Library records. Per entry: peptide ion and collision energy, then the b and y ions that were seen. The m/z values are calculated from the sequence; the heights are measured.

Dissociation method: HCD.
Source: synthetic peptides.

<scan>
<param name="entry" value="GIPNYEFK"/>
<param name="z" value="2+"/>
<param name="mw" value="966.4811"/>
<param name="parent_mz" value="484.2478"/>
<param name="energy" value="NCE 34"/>
<mass>147.113 171.113 268.166 294.181 399.195 423.224 586.287 700.330 797.383</mass>
<ab>49 29 5 85 96 14 55 87 100</ab>
<assignment>"y1" "b2" "b3" "y2" "y6++" "y3" "y4" "y5" "y6"</assignment>
</scan>

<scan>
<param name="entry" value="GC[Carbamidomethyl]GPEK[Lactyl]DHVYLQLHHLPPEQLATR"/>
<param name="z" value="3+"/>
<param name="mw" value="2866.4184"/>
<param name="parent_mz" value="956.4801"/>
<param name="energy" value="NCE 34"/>
<mass>175.119 275.081 456.251 588.346 814.442 911.495 1024.579 1026.561 1027.499 1084.074 1161.637 1298.696 2053.991</mass>
<ab>16 4 9 5 7 100 16 3 12 9 12 4 7</ab>
<assignment>"y1" "b3" "y8++" "y5" "y7" "y8" "y9" "y17++" "b17++" "y18++" "y10" "y11" "b17"</assignment>
</scan>

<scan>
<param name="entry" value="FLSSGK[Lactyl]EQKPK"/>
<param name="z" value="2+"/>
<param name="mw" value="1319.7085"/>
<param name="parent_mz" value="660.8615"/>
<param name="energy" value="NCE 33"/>
<mass>244.166 261.160 372.261 443.753 487.269 500.319 530.785 587.327 829.478 886.499 973.531 1060.563</mass>
<ab>33 35 10 7 9 7 32 19 9 23 26 100</ab>
<assignment>"y2" "b2" "y3" "y7++" "y8++" "y4" "y9++" "y10++" "y6" "y7" "y8" "y9"</assignment>
</scan>

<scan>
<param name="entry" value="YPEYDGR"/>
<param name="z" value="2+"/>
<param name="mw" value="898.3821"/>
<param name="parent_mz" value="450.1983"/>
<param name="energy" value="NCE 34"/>
<mass>175.119 232.140 255.619 261.123 347.167 368.667 390.166 510.231 639.273 668.256 736.326</mass>
<ab>15 85 1 5 12 49 4 71 100 1 54</ab>
<assignment>"y1" "y2" "y4++" "b2" "y3" "y6++" "b3" "y4" "y5" "b5" "y6"</assignment>
</scan>

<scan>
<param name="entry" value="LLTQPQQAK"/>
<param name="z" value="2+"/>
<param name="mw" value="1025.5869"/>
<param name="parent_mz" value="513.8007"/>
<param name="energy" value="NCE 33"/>
<mass>147.113 218.150 227.175 286.164 328.223 346.208 474.267 571.320 699.378 800.426 913.510</mass>
<ab>6 3 23 2 5 10 4 100 4 44 8</ab>
<assignment>"y1" "y2" "b2" "y5++" "b3" "y3" "y4" "y5" "y6" "y7" "y8"</assignment>
</scan>

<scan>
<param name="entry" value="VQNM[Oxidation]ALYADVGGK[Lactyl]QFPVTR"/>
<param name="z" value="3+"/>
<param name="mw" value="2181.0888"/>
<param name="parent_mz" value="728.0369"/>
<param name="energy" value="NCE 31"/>
<mass>175.119 228.134 236.648 276.167 310.182 374.211 375.235 472.288 474.269 489.213 560.250 580.825 619.356 673.334 718.348 747.415 836.397 907.434 947.531 1004.496 1004.552 1022.461 1061.574 1121.530 1160.642 1178.551 1275.669</mass>
<ab>38 9 8 16 1 6 4 83 7 15 11 4 55 45 15 78 5 7 10 1 25 22 100 1 7 1 3</ab>
<assignment>"y1" "b2" "y4++" "y2" "y5++" "y6++" "y3" "y4" "y7++" "b4" "b5" "y10++" "y5" "b6" "b13++" "y6" "b7" "b8" "y7" "b18++" "y8" "b9" "y9" "b10" "y10" "b11" "y11"</assignment>
</scan>

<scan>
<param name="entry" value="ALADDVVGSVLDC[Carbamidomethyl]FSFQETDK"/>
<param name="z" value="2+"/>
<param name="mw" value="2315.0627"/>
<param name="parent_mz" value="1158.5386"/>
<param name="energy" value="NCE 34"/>
<mass>147.113 185.128 256.166 262.140 363.187 371.193 486.219 492.230 585.288 620.289 684.356 767.357 854.389 1001.457 1161.488 1276.515 1389.599 1488.667 1632.721 1731.789</mass>
<ab>34 84 32 33 43 29 57 24 53 48 15 58 100 26 64 64 61 26 85 29</ab>
<assignment>"y1" "b2" "b3" "y2" "y3" "b4" "b5" "y4" "b6" "y5" "b7" "y6" "y7" "y8" "y9" "y10" "y11" "y12" "y14" "y15"</assignment>
</scan>